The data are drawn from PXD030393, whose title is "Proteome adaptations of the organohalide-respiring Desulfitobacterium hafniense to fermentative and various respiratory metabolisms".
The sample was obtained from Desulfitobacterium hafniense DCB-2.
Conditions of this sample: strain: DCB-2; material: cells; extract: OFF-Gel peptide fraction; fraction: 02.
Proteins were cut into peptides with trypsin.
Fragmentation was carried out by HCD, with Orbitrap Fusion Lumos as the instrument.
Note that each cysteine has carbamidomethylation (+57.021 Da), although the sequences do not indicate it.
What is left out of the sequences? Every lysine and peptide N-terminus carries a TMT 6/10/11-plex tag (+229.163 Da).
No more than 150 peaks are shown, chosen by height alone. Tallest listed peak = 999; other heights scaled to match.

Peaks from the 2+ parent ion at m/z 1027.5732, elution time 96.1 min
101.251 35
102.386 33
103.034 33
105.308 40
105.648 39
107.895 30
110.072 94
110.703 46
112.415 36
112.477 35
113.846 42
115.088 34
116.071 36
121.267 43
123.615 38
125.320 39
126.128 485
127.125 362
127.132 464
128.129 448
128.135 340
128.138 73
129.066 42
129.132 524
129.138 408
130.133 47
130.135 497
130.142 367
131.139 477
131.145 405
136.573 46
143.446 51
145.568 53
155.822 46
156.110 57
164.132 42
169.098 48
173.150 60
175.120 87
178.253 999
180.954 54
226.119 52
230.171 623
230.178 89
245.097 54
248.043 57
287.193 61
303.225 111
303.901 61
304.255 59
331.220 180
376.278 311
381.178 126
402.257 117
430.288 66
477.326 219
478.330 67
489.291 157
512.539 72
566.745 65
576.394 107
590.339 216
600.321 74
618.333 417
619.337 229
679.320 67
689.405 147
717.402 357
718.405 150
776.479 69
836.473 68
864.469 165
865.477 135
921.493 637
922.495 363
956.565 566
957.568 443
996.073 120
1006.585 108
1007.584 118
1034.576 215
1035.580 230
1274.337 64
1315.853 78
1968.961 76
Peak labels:
mz,ion
921.49,b7+
230.17,whole tag
956.57,y7-CH4SO+
129.13,reporter
130.14,reporter
126.13,reporter
131.14,reporter
127.13,reporter
128.13,reporter
957.57,y7-CH4SO+ iso1
618.33,b4+
129.14,reporter
131.15,reporter
130.14,reporter
922.50,b7+ iso1
127.13,reporter
717.40,b5+
128.14,reporter
376.28,y1+
1035.58,b8+ iso1
619.34,b4+ iso1
477.33,y2+
590.34,a4+
1034.58,b8+
331.22,b1+
864.47,b6+
489.29,b3+
718.41,b5+ iso1
689.41,a5+
865.48,b6+ iso1
1007.58,a8+ iso1
402.26,b2+
303.23,a1+
1006.59,a8+
576.39,y3+
600.32,b4-H2O+
128.14,reporter
776.48,y5+
836.47,a6+
478.33,y2+ iso1
130.13,reporter
Candidate: TASEVFGIPM[+15.9949]AEVTK
Match confidence: 99%
Mods: oxidation on M10
Precursor error: +7.2 ppm
Cleavages seen: 12 of 14
Protein: DNA polymerase I (polA, B8FU82)
Taxon: Desulfitobacterium hafniense